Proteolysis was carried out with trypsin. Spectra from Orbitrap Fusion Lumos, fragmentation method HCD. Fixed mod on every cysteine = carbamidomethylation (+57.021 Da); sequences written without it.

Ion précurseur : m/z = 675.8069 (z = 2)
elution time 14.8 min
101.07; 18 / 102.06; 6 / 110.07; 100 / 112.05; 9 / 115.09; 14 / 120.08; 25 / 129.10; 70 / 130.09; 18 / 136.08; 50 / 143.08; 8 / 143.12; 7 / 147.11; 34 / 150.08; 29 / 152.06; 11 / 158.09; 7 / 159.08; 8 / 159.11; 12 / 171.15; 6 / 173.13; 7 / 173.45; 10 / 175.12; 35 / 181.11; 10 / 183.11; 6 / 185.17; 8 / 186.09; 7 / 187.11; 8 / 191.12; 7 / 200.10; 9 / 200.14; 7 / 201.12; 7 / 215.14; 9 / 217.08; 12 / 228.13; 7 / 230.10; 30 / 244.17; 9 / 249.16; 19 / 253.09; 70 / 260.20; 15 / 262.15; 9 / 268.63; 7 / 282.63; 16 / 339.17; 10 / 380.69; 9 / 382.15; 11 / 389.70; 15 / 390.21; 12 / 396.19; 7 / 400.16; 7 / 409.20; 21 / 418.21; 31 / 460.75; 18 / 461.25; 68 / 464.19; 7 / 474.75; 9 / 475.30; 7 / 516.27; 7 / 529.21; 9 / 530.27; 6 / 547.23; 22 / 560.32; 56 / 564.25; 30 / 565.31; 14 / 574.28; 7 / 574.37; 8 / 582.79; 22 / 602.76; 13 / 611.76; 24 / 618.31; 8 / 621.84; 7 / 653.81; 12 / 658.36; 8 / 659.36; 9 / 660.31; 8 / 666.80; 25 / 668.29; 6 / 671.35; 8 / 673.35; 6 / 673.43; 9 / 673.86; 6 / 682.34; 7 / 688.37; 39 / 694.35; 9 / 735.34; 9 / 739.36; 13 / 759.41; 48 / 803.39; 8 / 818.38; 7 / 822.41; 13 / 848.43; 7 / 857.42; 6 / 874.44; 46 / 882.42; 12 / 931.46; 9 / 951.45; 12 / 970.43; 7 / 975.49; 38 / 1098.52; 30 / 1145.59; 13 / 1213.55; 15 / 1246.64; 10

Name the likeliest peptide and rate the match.
HDFEQEFRDK - 0.99

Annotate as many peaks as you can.
imm. Q	101.07
imm. E	102.06
imm. H	110.07
imm. F	120.08
y1-18	129.10
y1-17	130.09
y1	147.11
b2	253.09
b3-18	382.15
b3	400.16
b4	529.21
y4	565.31
b9^2	602.76
precursor-18^2	666.80
y5	694.35
y6	822.41
y7	951.45
y8	1098.52
y9	1213.55

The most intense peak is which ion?
For m/z 110.07, the assignment is imm. H: the immonium ion of histidine.

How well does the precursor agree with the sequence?
Taking 675.8073 as the calculated m/z, the error equals -0.6 ppm.

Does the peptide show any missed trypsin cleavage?
1 missed: after R8.

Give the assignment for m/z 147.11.
The ion at m/z 147.11 is y1, corresponding to the last residue (K), charge 1+.